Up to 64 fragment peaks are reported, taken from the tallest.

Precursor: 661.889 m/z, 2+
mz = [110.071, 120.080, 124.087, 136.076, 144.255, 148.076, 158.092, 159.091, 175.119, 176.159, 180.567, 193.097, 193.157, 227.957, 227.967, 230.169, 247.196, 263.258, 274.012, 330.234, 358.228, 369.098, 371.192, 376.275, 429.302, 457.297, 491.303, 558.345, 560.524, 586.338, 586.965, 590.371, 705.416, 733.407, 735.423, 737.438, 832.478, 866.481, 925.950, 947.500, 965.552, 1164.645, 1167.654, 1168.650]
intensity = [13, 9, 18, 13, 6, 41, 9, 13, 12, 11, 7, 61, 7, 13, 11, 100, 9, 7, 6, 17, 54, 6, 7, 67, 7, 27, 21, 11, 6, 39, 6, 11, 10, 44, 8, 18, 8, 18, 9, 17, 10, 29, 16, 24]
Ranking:
1. (+229.16)-QVEFVDK(+229.16): confident, 99%
Molecular formula: C55[13C]8H101N11[15N]2O17; Matched intensity: 57%; Order not fixed by the main ion series: none
Fragment ions:
- 376.275: y1
- 491.303: y2
- 590.371: y3
- 737.438: y4
- 866.481: y5
- 965.552: y6
- 358.228: b1
- 457.297: b2
- 586.338: b3
- 733.407: b4
- 832.478: b5
- 947.500: b6
- 330.234: a1
- 429.302: a2
- 558.345: a3
- 705.416: a4
- 120.080: F immonium
- 230.169: intact tag

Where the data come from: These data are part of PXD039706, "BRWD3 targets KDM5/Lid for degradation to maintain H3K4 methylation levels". The sample material stems from Drosophila melanogaster. Sample details: material: embryos; time: 18-24 h after egg laying; extract: anti-HA immunoprecipitation; mixed conditions: BRWD3-HA IP and Oregon-R control IP, 3 replicates each. The peptides come from proteins digested with trypsin. Measured on Orbitrap Fusion (HCD).